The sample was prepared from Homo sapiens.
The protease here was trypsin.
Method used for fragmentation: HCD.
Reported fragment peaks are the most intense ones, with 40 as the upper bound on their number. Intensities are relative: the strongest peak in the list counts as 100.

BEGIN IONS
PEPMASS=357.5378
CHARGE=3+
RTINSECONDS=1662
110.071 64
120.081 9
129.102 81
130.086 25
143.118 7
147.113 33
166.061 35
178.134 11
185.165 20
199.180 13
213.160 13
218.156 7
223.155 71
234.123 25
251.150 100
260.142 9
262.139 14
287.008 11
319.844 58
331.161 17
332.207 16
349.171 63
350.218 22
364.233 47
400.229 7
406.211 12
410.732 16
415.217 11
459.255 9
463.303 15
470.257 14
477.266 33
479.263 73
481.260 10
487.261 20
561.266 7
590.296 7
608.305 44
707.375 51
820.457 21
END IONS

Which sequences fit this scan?
* IHIVMKSDK (confidence 0.99)

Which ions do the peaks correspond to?
ion	m/z
y1 +K	147.113
y2 +D	262.139
y3 +S	349.171
y4 +K	477.266
y5 +M	608.305
y6 +V	707.375
y7 +I	820.457
y7++	410.732
y8++ +H	479.263
y8+++	319.844
b2 +IH	251.150
b3 +I	364.233
b4 +V	463.303
y1-H2O	129.102
y1-NH3	130.086
y3-H2O	331.161
y4-H2O	459.255
y5-H2O	590.296
y8-H2O++	470.257
a2	223.155
internal IV-CO	185.165
internal IV	213.160
internal MK	260.142
internal HIV	350.218
internal HIVM	481.260
imm H	110.071